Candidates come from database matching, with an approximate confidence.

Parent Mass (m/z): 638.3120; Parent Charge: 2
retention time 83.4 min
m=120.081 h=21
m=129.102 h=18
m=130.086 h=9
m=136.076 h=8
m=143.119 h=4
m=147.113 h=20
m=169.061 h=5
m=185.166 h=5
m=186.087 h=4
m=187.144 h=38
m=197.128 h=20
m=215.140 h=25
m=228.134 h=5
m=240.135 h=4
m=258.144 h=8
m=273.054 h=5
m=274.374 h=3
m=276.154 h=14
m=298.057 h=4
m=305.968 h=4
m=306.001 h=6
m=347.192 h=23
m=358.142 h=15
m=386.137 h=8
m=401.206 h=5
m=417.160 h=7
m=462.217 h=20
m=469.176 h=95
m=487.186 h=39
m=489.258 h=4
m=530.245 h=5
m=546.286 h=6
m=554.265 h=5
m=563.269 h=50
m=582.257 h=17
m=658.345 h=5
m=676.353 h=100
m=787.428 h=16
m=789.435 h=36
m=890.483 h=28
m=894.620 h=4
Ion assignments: 129.102: y1-H2O; 130.086: y1-NH3; 147.113: y1; 187.144: internal IT-CO; 197.128: internal IT-H2O; 215.140: internal IT; 258.144: y2-H2O; 273.054: b2; 276.154: y2; 347.192: y3; 358.142: a3; 386.137: b3; 401.206: internal ITDA; 417.160: internal TDAE; 462.217: y4; 469.176: b4-H2O; 487.186: b4; 563.269: y5; 582.257: b5-H2O; 658.345: y6-H2O; 676.353: y6; 789.435: y7; 890.483: y8
Peptide: C[Pyro-carbamidomethyl]EITIITDAEK
Est. probability: 75%

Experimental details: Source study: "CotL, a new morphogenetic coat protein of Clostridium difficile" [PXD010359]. Derived from Clostridioides difficile 630. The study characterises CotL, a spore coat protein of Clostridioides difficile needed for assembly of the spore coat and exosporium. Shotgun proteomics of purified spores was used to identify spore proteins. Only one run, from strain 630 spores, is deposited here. Recorded for this sample: strain: 630; material: spores; extract: total spore proteins, urea 8 M. The peptides result from digestion with trypsin. Measured on Q Exactive HF (HCD).